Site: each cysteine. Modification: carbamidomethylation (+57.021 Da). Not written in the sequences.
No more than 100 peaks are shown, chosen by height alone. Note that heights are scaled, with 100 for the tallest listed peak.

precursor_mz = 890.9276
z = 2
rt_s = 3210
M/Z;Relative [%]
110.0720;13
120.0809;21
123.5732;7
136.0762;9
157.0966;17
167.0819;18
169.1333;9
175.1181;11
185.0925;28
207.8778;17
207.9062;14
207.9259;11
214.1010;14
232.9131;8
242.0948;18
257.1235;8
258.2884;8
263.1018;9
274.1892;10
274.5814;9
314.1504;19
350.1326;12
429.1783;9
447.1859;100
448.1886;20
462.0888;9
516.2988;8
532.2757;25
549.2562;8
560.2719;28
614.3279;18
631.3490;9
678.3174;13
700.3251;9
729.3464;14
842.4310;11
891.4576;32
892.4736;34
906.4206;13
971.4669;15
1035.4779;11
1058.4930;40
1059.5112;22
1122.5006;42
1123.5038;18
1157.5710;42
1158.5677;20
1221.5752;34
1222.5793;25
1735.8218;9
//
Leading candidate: PSFDIVSEIDM[+15.9949]QEVR, 99%
Modified residues: oxidation on M11 | Formula: C76H121N19O28S | Monoisotopic mass: 1779.8349 Da | Precursor error: +3.2 ppm | Share of listed intensity explained: 63% | Bond coverage: 9 of 14 | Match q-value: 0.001 | Precursor neutral mass: 1779.841 Da | Stretches of unproven order: P1-S2, F3-D4, I9-D10, M11-E13
Explained peaks:
y1	175.12
y2	274.19
y5	678.32
y7	906.42
y8	1035.48
y9	1122.50
y10	1221.58
b2	185.09
b4	447.19
b5	560.27
y5-CH4SO	614.33
y6-CH4SO	729.35
y7-CH4SO	842.43
y10-CH4SO	1157.57
b2-H2O	167.08
b3-H2O	314.15
b4-H2O	429.18
a2	157.10
a5	532.28
int FD	263.10
int SFD	350.13
F immonium	120.08
b4 13C	448.19
y9 13C	1123.50
y10-CH4SO 13C	1158.57
y10 13C	1222.58

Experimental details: Protein cleavage by trypsin. Acquired on Q Exactive with HCD.